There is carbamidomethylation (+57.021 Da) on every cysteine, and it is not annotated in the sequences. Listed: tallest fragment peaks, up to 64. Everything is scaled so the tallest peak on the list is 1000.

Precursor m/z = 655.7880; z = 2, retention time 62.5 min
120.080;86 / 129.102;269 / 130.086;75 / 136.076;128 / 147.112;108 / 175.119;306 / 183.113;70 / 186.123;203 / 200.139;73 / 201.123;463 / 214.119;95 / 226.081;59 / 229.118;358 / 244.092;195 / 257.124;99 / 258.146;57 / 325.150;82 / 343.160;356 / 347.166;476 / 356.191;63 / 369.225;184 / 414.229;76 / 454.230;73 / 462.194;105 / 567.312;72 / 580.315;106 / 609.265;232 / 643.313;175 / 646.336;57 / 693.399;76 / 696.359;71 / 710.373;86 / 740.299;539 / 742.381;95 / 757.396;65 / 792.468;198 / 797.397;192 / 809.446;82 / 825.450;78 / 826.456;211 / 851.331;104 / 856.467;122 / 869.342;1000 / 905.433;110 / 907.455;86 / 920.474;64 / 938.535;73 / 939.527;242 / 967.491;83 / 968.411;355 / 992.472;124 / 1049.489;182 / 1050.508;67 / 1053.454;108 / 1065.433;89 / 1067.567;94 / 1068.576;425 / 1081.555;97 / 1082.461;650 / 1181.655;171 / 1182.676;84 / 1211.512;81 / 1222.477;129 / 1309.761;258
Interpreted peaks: 120.080: F immonium | 175.119: y1 | 186.123: NV-CO internal | 201.123: a2 | 214.119: NV internal | 226.081: EN-H2O internal | 229.118: b2 | 244.092: EN internal | 325.150: b3-H2O | 343.160: b3 | 347.166: y3 | 462.194: y4 | 609.265: y5 | 740.299: y6 | 851.331: y7-H2O | 869.342: y7 | 968.411: y8 | 1065.433: y9-NH3 | 1082.461: y9
Proposed peptide: VENVEMFDGDR
Confidence: near certain, 99%
Could also be: none in contention
Chemical formula: C54H83N15O21S; Monoisotopic mass: 1309.5609 Da; Order not fixed by the main ion series: V1-E2, G9-D10

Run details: Conditions of this sample: organism: Cuerna striata; material: spermatostyles (pooled from several males); extract: SDS-PAGE gel slice, in-gel tryptic digest; fraction: gel slice 3. The peptides come from proteins digested with trypsin. Spectra were acquired on Orbitrap Fusion Lumos.